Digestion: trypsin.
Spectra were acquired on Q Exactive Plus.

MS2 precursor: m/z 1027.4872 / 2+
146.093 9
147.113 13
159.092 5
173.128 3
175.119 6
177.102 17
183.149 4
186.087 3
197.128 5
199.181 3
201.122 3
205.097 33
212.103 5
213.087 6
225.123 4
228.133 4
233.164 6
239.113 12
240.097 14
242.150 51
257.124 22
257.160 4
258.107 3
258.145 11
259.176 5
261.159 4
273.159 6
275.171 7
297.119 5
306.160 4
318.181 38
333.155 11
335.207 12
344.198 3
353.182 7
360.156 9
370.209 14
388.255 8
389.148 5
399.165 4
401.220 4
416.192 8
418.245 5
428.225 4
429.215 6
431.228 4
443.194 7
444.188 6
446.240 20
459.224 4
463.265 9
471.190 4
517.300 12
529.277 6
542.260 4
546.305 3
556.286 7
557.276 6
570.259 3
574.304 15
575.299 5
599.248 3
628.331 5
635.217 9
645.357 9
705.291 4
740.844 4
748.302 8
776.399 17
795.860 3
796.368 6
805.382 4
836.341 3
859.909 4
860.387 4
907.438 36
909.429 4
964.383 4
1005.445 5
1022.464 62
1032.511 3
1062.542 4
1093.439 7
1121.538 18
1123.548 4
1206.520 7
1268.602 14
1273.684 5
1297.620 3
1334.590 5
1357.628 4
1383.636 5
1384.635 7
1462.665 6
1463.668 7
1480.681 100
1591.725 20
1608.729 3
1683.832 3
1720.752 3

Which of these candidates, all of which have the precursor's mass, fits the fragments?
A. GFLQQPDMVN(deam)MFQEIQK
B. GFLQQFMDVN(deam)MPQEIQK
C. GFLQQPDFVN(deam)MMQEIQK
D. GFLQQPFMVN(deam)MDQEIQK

(C)
Looking at matched b and y ions, we get 14 for A, 12 for B, 19 for C and 13 for D.

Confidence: confident
Peak identities: y1 at 147.113; y2 at 275.171; y3 at 388.255; y4 at 517.300; y5 at 645.357; y6 at 776.399; y7 at 907.438; y8 at 1022.464; y9 at 1121.538; y10 at 1268.602; y11 at 1383.636; y12 at 1480.681; y12(2+) at 740.844; y13 at 1608.729; b2 at 205.097; b3 at 318.181; b4 at 446.240; b5 at 574.304; b9 at 1032.511; y2-18 at 257.160; y2-17 at 258.145; y5-17 at 628.331; y8-17 at 1005.445; y12-18 at 1462.665; y13-17 at 1591.725; y13-17(2+) at 796.368; y14-17(2+) at 860.387; b4-18 at 428.225; b4-17 at 429.215; b5-18 at 556.286; b5-17 at 557.276; a2 at 177.102; a4 at 418.245; a5 at 546.305; internal PD at 213.087; internal FL-28 at 233.164; internal QE-18 at 240.097; internal LQ at 242.150; internal QQ at 257.124; internal QE at 258.107; internal FL at 261.159; internal PDF at 360.156; internal LQQ at 370.209; internal MQE at 389.148; internal PDFV at 459.224; internal PDFVN(deam)M at 705.291; y11+i at 1384.635; y12-18+i at 1463.668